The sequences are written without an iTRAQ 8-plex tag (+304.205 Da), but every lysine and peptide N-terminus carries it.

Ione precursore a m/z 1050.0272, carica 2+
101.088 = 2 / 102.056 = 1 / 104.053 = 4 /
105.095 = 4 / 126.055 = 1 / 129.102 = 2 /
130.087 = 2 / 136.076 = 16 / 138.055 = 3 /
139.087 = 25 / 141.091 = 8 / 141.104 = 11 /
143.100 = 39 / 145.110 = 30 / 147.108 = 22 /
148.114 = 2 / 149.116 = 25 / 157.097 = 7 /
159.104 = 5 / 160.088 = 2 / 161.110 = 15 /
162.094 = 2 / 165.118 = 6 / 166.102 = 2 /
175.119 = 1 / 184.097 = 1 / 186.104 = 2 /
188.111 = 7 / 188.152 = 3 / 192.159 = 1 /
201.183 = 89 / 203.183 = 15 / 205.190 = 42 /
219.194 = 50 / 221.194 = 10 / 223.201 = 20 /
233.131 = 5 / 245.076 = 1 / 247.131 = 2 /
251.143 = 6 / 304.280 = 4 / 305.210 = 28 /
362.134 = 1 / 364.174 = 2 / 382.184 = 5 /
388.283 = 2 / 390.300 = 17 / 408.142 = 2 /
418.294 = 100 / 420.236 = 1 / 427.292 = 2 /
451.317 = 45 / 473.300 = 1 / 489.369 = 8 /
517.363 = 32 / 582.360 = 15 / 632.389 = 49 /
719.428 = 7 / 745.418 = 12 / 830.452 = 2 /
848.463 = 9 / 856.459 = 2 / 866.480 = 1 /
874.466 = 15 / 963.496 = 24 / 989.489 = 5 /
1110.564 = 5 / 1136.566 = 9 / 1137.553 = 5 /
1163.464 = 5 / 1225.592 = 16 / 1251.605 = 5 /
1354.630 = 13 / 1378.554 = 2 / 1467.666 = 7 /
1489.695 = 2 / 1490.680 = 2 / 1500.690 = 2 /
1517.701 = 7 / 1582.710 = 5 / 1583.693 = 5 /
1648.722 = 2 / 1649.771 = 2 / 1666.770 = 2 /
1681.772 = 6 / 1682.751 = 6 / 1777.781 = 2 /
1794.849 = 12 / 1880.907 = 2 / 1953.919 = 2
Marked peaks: y1 451.317 | y2 582.360 | y3 745.418 | y4 874.466 | y5 989.489 | y6 1136.566 | b1 418.294 | b2 517.363 | b3 632.389 | b4 719.428 | b5 848.463 | y4-H2O 856.459 | b5-H2O 830.452 | a1 390.300 | a2 489.369 | internal DEY 408.142 | imm. E 102.056 | imm. M 104.053 | imm. Y 136.076 | tag ion 305.210
Suggested sequence: LVDSENFDEYMK as its M+1 isotope [0.90]
Modifications: only the fixed ones | Molecular formula: C79[13C]14H144N20[15N]2O30S | Neutral mass: 2098.040 Da (M+1 peak)

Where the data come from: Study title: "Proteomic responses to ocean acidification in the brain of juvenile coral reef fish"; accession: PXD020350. The sample is from Acanthochromis polyacanthus. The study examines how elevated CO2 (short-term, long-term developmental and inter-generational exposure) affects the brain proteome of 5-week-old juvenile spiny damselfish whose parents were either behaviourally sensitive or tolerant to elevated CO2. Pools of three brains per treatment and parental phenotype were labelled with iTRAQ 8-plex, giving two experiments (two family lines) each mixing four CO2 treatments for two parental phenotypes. The enzyme used for digestion was trypsin. Spectra were acquired on Q Exactive HF.